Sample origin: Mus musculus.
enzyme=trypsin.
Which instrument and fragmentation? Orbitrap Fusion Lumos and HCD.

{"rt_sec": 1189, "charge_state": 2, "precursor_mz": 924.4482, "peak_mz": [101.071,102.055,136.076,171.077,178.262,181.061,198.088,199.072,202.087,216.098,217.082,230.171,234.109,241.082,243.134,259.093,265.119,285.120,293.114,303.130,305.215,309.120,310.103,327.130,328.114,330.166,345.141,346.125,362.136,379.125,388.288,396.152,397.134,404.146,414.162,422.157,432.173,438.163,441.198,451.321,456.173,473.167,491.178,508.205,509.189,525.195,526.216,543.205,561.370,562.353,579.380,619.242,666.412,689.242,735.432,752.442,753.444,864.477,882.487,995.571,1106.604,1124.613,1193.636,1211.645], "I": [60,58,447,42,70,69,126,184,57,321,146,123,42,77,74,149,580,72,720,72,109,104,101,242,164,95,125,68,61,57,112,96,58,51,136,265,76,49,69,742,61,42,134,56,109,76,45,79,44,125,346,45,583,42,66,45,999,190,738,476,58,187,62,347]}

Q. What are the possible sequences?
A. {"YEESQSELESSQK[TMTpro]": 0.99}

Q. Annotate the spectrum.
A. imm(Q) = 101.071, imm(E) = 102.055, imm(Y) = 136.076, int(SQ-H2O) = 198.088, int(ES-H2O) = 199.072, int(SQ) = 216.098, int(ES) = 217.082, int(EE-H2O) = 241.082, int(EL) = 243.134, int(EE) = 259.093, a2 = 265.119, int(SQS-H2O) = 285.120, b2 = 293.114, int(SQS) = 303.130, tag ion = 305.215, int(ESQ-H2O) = 327.130, int(EES-H2O) = 328.114, int(SEL) = 330.166, int(ESQ) = 345.141, int(EES) = 346.125, b3-H2O = 404.146, b3 = 422.157, int(ESQS) = 432.173, y1 = 451.321, b4-H2O = 491.178, b4 = 509.189, y2-H2O = 561.370, y2-NH3 = 562.353, y2 = 579.380, b5-H2O = 619.242, y3 = 666.412, y4-H2O = 735.432, y4 = 753.444, y5-H2O = 864.477, y5 = 882.487, y6 = 995.571, y7-H2O = 1106.604, y7 = 1124.613, y8-H2O = 1193.636, y8 = 1211.645

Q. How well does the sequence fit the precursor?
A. With a calculated m/z of 924.4451, the error comes to +3.3 ppm.

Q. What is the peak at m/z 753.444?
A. Peak at m/z 753.444, assigned y4: the last 4 residues (SSQK), charge 1+.